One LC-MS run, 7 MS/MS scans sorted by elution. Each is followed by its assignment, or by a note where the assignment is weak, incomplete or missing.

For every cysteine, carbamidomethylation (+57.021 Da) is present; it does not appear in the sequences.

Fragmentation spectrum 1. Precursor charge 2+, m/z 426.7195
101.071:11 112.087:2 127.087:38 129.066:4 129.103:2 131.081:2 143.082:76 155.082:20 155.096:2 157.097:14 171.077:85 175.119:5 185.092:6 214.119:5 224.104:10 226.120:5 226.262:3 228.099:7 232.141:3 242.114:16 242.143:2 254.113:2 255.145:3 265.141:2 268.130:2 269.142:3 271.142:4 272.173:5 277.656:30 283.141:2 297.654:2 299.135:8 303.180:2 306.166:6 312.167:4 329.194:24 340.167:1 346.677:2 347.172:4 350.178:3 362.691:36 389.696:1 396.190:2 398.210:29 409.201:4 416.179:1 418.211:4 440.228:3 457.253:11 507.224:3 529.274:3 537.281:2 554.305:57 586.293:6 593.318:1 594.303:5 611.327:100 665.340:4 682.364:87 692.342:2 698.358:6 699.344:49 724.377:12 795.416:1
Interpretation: GP[Oxidation]AGPQGPR
ID confidence: medium
Observed mass: 851.424 Da
Fragment assignments:
101.071 11 imm(Q)
112.087 2 imm(R-NH3)
127.087 38 internal GP-CO
129.066 4 internal AG
129.103 2 ?
131.081 2 ?
143.082 76 a2
155.082 20 internal GP
155.096 2 ?
157.097 14 internal P[Oxidation]A-CO
171.077 85 b2
175.119 5 y1
185.092 6 internal P[Oxidation]A
214.119 5 a3
224.104 10 b3-H2O
226.120 5 internal PQ
226.262 3 ?
228.099 7 ?
232.141 3 ?
242.114 16 b3
242.143 2 ?
254.113 2 ?
255.145 3 y2-NH3
265.141 2 ?
268.130 2 ?
269.142 3 y5-NH3^2
271.142 4 a4
272.173 5 y2
277.656 30 y5^2
283.141 2 internal GPQ
297.654 2 y6-NH3^2
299.135 8 b4
303.180 2 ?
306.166 6 y6^2
312.167 4 y3-NH3
329.194 24 y3
340.167 1 ?
346.677 2 ?
347.172 4 ?
350.178 3 ?
362.691 36 ?
389.696 1 y8-NH3^2
396.190 2 b5
398.210 29 y8^2
409.201 4 ?
416.179 1 ?
418.211 4 p-NH3^2
440.228 3 y4-NH3
457.253 11 y4
507.224 3 b6-NH3
529.274 3 ?
537.281 2 y5-NH3
554.305 57 y5
586.293 6 ?
593.318 1 ?
594.303 5 y6-NH3
611.327 100 y6
665.340 4 y7-NH3
682.364 87 y7
692.342 2 ?
698.358 6 ?
699.344 49 ?
724.377 12 ?
795.416 1 y8

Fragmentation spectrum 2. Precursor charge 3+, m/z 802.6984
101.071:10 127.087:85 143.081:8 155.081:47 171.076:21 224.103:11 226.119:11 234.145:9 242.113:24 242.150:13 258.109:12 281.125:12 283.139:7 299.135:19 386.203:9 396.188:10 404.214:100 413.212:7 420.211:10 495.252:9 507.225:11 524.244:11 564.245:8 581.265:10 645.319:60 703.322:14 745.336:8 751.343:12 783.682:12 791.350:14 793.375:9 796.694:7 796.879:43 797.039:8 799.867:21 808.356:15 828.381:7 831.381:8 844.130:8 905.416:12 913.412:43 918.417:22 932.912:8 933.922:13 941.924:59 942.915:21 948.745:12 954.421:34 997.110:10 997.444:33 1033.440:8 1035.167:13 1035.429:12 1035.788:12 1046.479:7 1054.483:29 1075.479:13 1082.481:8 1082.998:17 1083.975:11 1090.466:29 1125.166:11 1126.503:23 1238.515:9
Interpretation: GPSGPQGPGGPPGPKGN[Deamidated]SGEPGAPGS[Phospho]K
ID confidence: very low
Observed mass: 2405.073 Da
Fragment assignments:
101.071 10 imm(Q)
127.087 85 a2
143.081 8 ?
155.081 47 b2
171.076 21 ?
224.103 11 b3-H2O
226.119 11 internal PGA
234.145 9 ?
242.113 24 b3
242.150 13 ?
258.109 12 ?
281.125 12 b4-H2O
283.139 7 internal GPQ
299.135 19 b4
386.203 9 ?
396.188 10 b5
404.214 100 ?
413.212 7 ?
420.211 10 ?
495.252 9 ?
507.225 11 b6-NH3
524.244 11 b6
564.245 8 b7-NH3
581.265 10 b7
645.319 60 ?
703.322 14 ?
745.336 8 ?
751.343 12 ?
783.682 12 ?
791.350 14 ?
793.375 9 ?
796.694 7 p-H2O^3
796.879 43 ?
797.039 8 ?
799.867 21 ?
808.356 15 ?
828.381 7 ?
831.381 8 ?
844.130 8 ?
905.416 12 ?
913.412 43 y20^2
918.417 22 ?
932.912 8 y21-H2O^2
933.922 13 ?
941.924 59 y21^2
942.915 21 ?
948.745 12 ?
954.421 34 ?
997.110 10 ?
997.444 33 y22-NH3^2
1033.440 8 ?
1035.167 13 ?
1035.429 12 ?
1035.788 12 ?
1046.479 7 ?
1054.483 29 y23^2
1075.479 13 ?
1082.481 8 ?
1082.998 17 y24^2
1083.975 11 ?
1090.466 29 ?
1125.166 11 ?
1126.503 23 y25^2
1238.515 9 ?

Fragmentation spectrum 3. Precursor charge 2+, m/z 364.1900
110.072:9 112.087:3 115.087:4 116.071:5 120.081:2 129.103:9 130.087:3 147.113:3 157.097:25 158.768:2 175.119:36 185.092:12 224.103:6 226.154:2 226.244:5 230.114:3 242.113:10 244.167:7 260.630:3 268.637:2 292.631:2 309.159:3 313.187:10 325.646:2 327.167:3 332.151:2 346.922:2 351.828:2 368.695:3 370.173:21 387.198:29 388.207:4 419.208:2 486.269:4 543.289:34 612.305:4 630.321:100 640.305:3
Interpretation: PSGVPDR
ID confidence: high
Mods: none; Formula: C30H50N10O11; Monoisotopic mass: 726.3661 Da; Matched intensity: 75%; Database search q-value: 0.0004; Observed mass: 726.365 Da
Fragment assignments:
110.072 9 ?
112.087 3 imm(R-NH3)
115.087 4 ?
116.071 5 ?
120.081 2 ?
129.103 9 ?
130.087 3 ?
147.113 3 ?
157.097 25 a2
158.768 2 ?
175.119 36 y1
185.092 12 b2
224.103 6 b3-H2O
226.154 2 ?
226.244 5 ?
230.114 3 ?
242.113 10 b3
244.167 7 ?
260.630 3 ?
268.637 2 ?
292.631 2 ?
309.159 3 ?
313.187 10 ?
325.646 2 ?
327.167 3 ?
332.151 2 ?
346.922 2 ?
351.828 2 ?
368.695 3 ?
370.173 21 y3-NH3
387.198 29 y3
388.207 4 ?
419.208 2 ?
486.269 4 y4
543.289 34 y5
612.305 4 y6-H2O
630.321 100 y6
640.305 3 ?

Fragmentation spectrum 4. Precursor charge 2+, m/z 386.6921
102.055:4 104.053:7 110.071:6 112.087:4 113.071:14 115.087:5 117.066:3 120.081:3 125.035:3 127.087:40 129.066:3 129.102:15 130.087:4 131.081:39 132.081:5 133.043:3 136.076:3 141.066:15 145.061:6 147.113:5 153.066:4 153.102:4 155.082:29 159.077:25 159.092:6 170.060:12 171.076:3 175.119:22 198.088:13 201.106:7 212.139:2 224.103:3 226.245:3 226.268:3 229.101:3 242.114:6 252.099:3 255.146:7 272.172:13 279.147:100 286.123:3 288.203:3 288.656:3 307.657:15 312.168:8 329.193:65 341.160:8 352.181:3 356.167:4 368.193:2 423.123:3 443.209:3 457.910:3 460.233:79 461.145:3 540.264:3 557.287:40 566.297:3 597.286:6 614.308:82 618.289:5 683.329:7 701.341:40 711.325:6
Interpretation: ASGPMGPR
ID confidence: high
Mods: none; Formula: C31H53N11O10S; Monoisotopic mass: 771.3698 Da; Matched intensity: 81%; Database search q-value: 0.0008; Source protein: Collagen alpha-1(I) chain (COL1A1, P02452); Protein positions: 213-220; Species: Homo sapiens; Observed mass: 771.370 Da
Fragment assignments:
102.055 4 ?
104.053 7 imm(M)
110.071 6 ?
112.087 4 imm(R-NH3)
113.071 14 ?
115.087 5 ?
117.066 3 internal SG-CO
120.081 3 ?
125.035 3 ?
127.087 40 internal GP-CO
129.066 3 ?
129.102 15 ?
130.087 4 ?
131.081 39 a2
132.081 5 ?
133.043 3 ?
136.076 3 ?
141.066 15 b2-H2O
145.061 6 internal SG
147.113 5 ?
153.066 4 ?
153.102 4 ?
155.082 29 internal GP
159.077 25 b2
159.092 6 ?
170.060 12 ?
171.076 3 ?
175.119 22 y1
198.088 13 b3-H2O
201.106 7 internal PM-CO
212.139 2 ?
224.103 3 internal SGP-H2O
226.245 3 ?
226.268 3 ?
229.101 3 internal PM
242.114 6 internal SGP
252.099 3 ?
255.146 7 y2-NH3
272.172 13 y2
279.147 100 y5^2
286.123 3 internal GPM
288.203 3 ?
288.656 3 ?
307.657 15 y6^2
312.168 8 y3-NH3
329.193 65 y3
341.160 8 ?
352.181 3 ?
356.167 4 ?
368.193 2 ?
423.123 3 ?
443.209 3 y4-NH3
457.910 3 ?
460.233 79 y4
461.145 3 ?
540.264 3 y5-NH3
557.287 40 y5
566.297 3 ?
597.286 6 y6-NH3
614.308 82 y6
618.289 5 ?
683.329 7 y7-H2O
701.341 40 y7
711.325 6 ?

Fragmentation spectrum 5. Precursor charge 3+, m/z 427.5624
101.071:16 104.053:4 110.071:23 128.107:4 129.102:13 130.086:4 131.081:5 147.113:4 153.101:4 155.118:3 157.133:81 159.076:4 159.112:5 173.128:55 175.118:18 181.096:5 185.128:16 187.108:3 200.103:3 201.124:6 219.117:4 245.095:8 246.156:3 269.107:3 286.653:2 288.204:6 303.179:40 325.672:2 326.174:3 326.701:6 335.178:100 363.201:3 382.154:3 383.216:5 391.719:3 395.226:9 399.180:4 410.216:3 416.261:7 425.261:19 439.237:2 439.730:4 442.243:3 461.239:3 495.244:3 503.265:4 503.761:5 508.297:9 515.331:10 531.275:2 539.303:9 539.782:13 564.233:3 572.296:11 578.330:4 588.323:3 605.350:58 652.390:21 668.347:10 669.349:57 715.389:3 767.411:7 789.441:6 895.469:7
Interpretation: VSAQQVQ[Deamidated]GVHAR
ID confidence: fairly high
Mods: deamidation on Q7; Formula: C53H89N19O18; Monoisotopic mass: 1279.6633 Da; Matched intensity: 15%; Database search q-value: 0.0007; Source protein: Secreted phosphoprotein 24 (SPP2, Q13103); Protein positions: 122-133; Species: Homo sapiens; Observed mass: 1279.665 Da
Fragment assignments:
101.071 16 imm(Q)
104.053 4 ?
110.071 23 imm(H)
128.107 4 ?
129.102 13 ?
130.086 4 ?
131.081 5 ?
147.113 4 ?
153.101 4 ?
155.118 3 ?
157.133 81 ?
159.076 4 ?
159.112 5 a2
173.128 55 ?
175.118 18 y1
181.096 5 ?
185.128 16 ?
187.108 3 b2
200.103 3 ?
201.124 6 ?
219.117 4 ?
245.095 8 ?
246.156 3 y2
269.107 3 ?
286.653 2 ?
288.204 6 ?
303.179 40 ?
325.672 2 ?
326.174 3 ?
326.701 6 ?
335.178 100 ?
363.201 3 ?
382.154 3 ?
383.216 5 y3
391.719 3 ?
395.226 9 ?
399.180 4 ?
410.216 3 ?
416.261 7 ?
425.261 19 ?
439.237 2 ?
439.730 4 y8-NH3^2
442.243 3 ?
461.239 3 ?
495.244 3 ?
503.265 4 ?
503.761 5 y9-NH3^2
508.297 9 ?
515.331 10 ?
531.275 2 ?
539.303 9 y5
539.782 13 ?
564.233 3 ?
572.296 11 ?
578.330 4 ?
588.323 3 ?
605.350 58 ?
652.390 21 ?
668.347 10 y6
669.349 57 ?
715.389 3 ?
767.411 7 y7
789.441 6 ?
895.469 7 y8

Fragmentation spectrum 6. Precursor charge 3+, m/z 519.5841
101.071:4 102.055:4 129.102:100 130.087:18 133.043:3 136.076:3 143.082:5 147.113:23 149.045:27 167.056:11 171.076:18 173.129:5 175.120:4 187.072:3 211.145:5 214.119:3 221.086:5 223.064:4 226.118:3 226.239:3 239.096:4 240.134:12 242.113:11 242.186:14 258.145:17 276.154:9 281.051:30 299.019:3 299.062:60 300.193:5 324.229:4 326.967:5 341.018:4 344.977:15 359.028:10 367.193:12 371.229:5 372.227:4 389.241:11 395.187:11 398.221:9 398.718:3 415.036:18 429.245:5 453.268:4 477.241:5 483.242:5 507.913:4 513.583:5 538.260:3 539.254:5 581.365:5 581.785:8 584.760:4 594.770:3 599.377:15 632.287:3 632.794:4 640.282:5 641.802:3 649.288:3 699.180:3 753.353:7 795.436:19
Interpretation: no reliable match
Observed mass: 1555.730 Da

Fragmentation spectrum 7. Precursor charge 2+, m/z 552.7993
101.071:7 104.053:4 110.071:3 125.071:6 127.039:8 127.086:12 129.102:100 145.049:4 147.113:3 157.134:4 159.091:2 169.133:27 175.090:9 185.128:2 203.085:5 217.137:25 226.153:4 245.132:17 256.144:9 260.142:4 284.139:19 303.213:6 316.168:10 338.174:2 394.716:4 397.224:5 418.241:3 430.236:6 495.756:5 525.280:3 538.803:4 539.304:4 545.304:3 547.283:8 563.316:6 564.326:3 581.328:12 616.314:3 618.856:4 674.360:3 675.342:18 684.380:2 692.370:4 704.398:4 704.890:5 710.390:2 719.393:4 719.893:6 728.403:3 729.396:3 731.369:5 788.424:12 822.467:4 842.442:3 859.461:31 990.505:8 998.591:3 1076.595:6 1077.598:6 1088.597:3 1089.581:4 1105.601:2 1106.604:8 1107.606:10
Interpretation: LMALQEDRK picked at isotope +1
ID confidence: high
Mods: none; Formula: C46H82N14O15S; Monoisotopic mass: 1102.5805 Da; Matched intensity: 53%; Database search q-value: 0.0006; Source protein: HHIP-like protein 2 (HHIPL2, Q6UWX4); Protein positions: 528-536; Species: Homo sapiens; Observed mass: 1103.584 Da (M+1 peak)
Fragment assignments:
101.071 7 imm(Q)
104.053 4 imm(M)
110.071 3 ?
125.071 6 ?
127.039 8 ?
127.086 12 ?
129.102 100 y1-H2O
145.049 4 ?
147.113 3 y1
157.134 4 ?
159.091 2 ?
169.133 27 ?
175.090 9 ?
185.128 2 ?
203.085 5 ?
217.137 25 a2
226.153 4 ?
245.132 17 b2
256.144 9 ?
260.142 4 ?
284.139 19 ?
303.213 6 y2
316.168 10 b3
338.174 2 y5^2
394.716 4 y6^2
397.224 5 ?
418.241 3 y3
430.236 6 y7^2
495.756 5 y8^2
525.280 3 ?
538.803 4 ?
539.304 4 b5-H2O
545.304 3 ?
547.283 8 y4
563.316 6 ?
564.326 3 ?
581.328 12 ?
616.314 3 ?
618.856 4 ?
674.360 3 ?
675.342 18 y5
684.380 2 ?
692.370 4 ?
704.398 4 ?
704.890 5 ?
710.390 2 ?
719.393 4 ?
719.893 6 ?
728.403 3 ?
729.396 3 ?
731.369 5 ?
788.424 12 y6
822.467 4 ?
842.442 3 y7-NH3
859.461 31 y7
990.505 8 y8
998.591 3 ?
1076.595 6 ?
1077.598 6 ?
1088.597 3 ?
1089.581 4 ?
1105.601 2 ?
1106.604 8 ?
1107.606 10 ?

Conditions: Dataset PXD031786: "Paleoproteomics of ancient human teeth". The sample is from Homo sapiens. Metaproteomes of ancient human teeth from historic sites were characterised by shotgun proteomics to identify human and microbial proteins and their origins. Several teeth were each analysed as multiple sub-samples, using an iterative database search strategy. The sample: material: ancient tooth. Proteolysis was carried out with trypsin. Source instrument: Orbitrap Exploris 480.